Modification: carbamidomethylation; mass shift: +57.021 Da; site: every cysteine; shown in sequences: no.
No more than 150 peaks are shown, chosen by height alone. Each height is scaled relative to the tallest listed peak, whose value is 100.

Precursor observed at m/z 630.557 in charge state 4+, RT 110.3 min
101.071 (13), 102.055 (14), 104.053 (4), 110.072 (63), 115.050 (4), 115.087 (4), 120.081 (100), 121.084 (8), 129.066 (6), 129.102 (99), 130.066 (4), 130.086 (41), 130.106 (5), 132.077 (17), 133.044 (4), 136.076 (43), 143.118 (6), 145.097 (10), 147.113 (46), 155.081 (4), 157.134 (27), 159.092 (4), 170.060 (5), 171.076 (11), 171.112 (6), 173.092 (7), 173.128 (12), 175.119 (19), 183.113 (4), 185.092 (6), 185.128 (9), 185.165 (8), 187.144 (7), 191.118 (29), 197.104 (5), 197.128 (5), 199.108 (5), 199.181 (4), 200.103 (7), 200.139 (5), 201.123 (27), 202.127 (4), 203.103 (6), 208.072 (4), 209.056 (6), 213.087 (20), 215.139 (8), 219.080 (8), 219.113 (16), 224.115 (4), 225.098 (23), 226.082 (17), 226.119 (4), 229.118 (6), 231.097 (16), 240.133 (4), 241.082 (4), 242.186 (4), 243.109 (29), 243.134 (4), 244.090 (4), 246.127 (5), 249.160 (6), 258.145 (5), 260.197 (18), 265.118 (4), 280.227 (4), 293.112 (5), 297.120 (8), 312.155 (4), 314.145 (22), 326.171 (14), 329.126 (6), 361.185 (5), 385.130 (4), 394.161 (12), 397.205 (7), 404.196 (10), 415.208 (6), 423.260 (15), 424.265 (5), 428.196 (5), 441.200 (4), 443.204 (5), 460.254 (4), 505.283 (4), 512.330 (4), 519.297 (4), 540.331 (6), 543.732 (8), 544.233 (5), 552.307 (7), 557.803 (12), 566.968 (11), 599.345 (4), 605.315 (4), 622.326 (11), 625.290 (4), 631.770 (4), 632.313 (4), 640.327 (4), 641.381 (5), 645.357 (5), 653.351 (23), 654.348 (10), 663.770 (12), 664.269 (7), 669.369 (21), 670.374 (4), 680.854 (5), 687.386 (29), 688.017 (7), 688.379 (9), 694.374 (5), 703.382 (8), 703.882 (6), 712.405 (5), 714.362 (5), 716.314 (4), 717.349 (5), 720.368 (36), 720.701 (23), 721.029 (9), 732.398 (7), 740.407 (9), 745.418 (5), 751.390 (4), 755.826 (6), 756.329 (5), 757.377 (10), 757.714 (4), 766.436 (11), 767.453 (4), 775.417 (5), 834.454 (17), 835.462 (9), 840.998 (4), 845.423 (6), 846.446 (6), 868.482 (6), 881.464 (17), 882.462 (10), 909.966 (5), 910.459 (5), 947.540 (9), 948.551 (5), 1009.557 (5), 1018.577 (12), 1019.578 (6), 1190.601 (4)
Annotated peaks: 147.113 -> y1, 260.197 -> y2, 423.260 -> y3, 552.307 -> y4, 653.351 -> y5, 766.436 -> y6, 881.464 -> y7, 1009.557 -> y8, 505.283 -> y8^2, 703.382 -> y12^2, 219.113 -> b2, 443.204 -> b4, 716.314 -> b6, 663.770 -> b11^2, 755.826 -> b13^2, 129.102 -> y1-18, 130.086 -> y1-17, 242.186 -> y2-18, 694.374 -> y12-18^2, 191.118 -> a2, 415.208 -> a4, 326.171 -> int(PDL), 385.130 -> int(SHC), 394.161 -> int(TEY), 397.205 -> int(PDLA), 640.327 -> int(PDLAKD), 102.055 -> E immonium, 104.053 -> M immonium, 110.072 -> H immonium, 120.081 -> F immonium, 133.044 -> C(cam) immonium, 136.076 -> Y immonium, 121.084 -> F immonium 13C, 130.106 -> y1-18 13C, 424.265 -> y3 13C, 654.348 -> y5 13C, 664.269 -> b11^2 13C, 703.882 -> y12^2 13C, 756.329 -> b13^2 13C, 882.462 -> y7 13C
What it could be:
1. FASHCLM(+15.99)NHPDLAKDLTEYLK [99%]
Elemental formula: C111H171N29O34S2; Calculated mass: 2518.1985 Da; Explained intensity: 44%; Bonds covered: 13 of 20; Order not fixed by the main ion series: F1-A2, S3-H4, C5-L6, M7-H9, P10-D11, L12-A13

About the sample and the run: The origin of the sample is Homo sapiens. Conditions of this sample: material: peripheral blood mononuclear cells; treatment: inflammatory stimulation; extract: nuclear proteins; method: Q Exactive LC-MS/MS. Enzyme: trypsin. The method of fragmentation was HCD.